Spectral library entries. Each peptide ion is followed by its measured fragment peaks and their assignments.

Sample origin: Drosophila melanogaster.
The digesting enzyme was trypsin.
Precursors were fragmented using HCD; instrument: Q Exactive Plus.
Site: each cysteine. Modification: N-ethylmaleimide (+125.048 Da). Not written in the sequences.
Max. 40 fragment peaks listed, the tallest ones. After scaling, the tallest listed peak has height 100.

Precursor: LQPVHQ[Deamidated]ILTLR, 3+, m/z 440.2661
97.171 12
110.072 65 immonium H
120.081 20
129.103 20
130.086 8
131.118 95
136.076 13
138.066 7
147.113 9
169.134 44 internal PV-CO
175.119 28 y1
191.118 7
197.129 15 internal PV
198.088 9
208.097 18
225.124 41 b2-NH3
237.134 8 internal VH
242.150 58 b2
265.130 9
267.109 18 internal HQ[Deamidated]
288.203 11 y2
334.188 19 internal PVH
389.252 25 y3
394.172 12
430.735 8
446.256 11
463.230 10 internal PVHQ[Deamidated]
490.798 21 y8++
495.790 29
502.335 29 y4
516.315 19
530.319 12 y9-H2O++
539.325 100 y9++
576.315 9 internal PVHQ[Deamidated]I
594.350 16 y10-H2O++
594.842 36 y10-NH3++
615.419 52 y5
663.384 18
744.462 65 y6
881.521 45 y7
Certainty: firm, 99%